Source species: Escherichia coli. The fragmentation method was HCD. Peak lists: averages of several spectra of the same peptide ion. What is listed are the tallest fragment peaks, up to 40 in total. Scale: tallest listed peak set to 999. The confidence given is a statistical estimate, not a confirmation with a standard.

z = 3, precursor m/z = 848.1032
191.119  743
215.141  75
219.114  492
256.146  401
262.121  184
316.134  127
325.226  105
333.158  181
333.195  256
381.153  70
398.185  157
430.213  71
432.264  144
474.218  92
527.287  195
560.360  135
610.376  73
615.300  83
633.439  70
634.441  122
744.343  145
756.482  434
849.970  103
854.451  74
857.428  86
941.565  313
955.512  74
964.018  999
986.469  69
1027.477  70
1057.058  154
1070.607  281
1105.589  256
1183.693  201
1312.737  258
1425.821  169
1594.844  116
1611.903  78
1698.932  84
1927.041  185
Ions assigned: 333.195 (y2), 432.264 (y3), 560.360 (y4), 756.482 (y6), 941.565 (y8), 1070.607 (y9), 1183.693 (y10), 1312.737 (y11), 1425.821 (y12), 1611.903 (y13), 1698.932 (y14), 849.970 (y14^2), 1927.041 (y16), 964.018 (y16^2), 1057.058 (y17^2), 219.114 (b2), 333.158 (b3), 430.213 (b4), 955.512 (y16-NH3^2), 316.134 (b3-NH3), 191.119 (a2), 262.121 (int FN), 325.226 (int PVK), 398.185 (int NPW), 610.376 (int PVKVW), 615.300 (int PMSWL), 744.343 (int PMSWLE)
Peptide call: AFNPWPMSWLEIEGQPVKVWK (99%)
Modified residues: none | Elemental formula: C123H176N28O29S | Calculated monoisotopic mass: 2541.2879 Da | Protein's organism: Escherichia coli | Residues whose order the peaks leave open: A1-F2, P6-M7, G14-Q15, P16-V17, W20-K21